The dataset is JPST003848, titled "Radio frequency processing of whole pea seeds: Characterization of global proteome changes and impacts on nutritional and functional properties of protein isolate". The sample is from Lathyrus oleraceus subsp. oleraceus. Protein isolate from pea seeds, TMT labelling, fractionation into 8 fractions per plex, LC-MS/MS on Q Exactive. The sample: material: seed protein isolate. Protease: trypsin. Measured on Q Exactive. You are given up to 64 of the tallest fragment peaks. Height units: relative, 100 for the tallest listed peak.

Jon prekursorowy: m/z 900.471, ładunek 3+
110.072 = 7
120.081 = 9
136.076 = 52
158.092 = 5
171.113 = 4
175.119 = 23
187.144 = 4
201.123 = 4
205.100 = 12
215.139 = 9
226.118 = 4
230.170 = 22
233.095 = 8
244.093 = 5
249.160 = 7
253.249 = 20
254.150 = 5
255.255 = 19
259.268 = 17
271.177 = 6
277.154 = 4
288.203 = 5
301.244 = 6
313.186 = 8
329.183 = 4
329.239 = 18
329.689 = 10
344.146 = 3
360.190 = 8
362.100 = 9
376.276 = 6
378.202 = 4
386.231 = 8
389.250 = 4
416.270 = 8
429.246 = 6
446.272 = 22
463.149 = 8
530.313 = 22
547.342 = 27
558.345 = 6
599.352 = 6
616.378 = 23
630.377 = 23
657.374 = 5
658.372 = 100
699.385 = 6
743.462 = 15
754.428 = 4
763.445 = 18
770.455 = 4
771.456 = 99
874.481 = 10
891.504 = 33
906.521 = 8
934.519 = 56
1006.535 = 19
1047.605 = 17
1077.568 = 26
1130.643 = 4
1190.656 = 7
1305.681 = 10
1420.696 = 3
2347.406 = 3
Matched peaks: {"175.12": "y1+ +R", "288.20": "y2+ +L", "389.25": "y3+ +T", "446.27": "y4+ +G", "616.38": "y6+ +GI", "763.45": "y7+ +F", "891.50": "y8+ +Q", "1006.54": "y9+ +D", "1077.57": "y10+ +A", "1190.66": "y11+ +L", "1305.68": "y12+ +D", "1420.70": "y13+ +D", "329.24": "b1+ +(tmt)-V", "416.27": "b2+ +S", "530.31": "b3+ +N", "658.37": "b4+ +Q", "771.46": "b5+ +L", "934.52": "b6+ +Y", "1047.61": "b7+ +L", "158.09": "y1-NH3+", "271.18": "y2-NH3+", "429.25": "y4-NH3+", "599.35": "y6-NH3+", "874.48": "y8-NH3+", "754.43": "b5-NH3+", "1130.64": "b8-H2O+", "301.24": "a1+", "630.38": "a4+", "743.46": "a5+", "906.52": "a6+", "171.11": "internal-GI", "187.14": "internal-LT-CO", "205.10": "internal-TM-CO", "215.14": "internal-LT", "233.10": "internal-TM", "244.09": "internal-DQ", "249.16": "internal-LY-CO", "277.15": "internal-LY", "329.18": "internal-GIGT", "344.15": "internal-DDL", "360.19": "internal-YLT-H2O", "362.10": "internal-MDD", "378.20": "internal-YLT", "463.15": "internal-TMDD", "120.08": "immonium F", "136.08": "immonium Y", "230.17": "intact tag"}
Call: (tmt)-VSNQLYLTMDDLADQFGIGTLR
Confidence in the match: 99%
Next best: none in contention
PTMs: a TMT 6/10/11-plex tag on the N-terminus | Chemical formula: C116[13C]4H192N29[15N]O38S | Share of listed intensity explained: 83% | Bonds covered: 19 of 21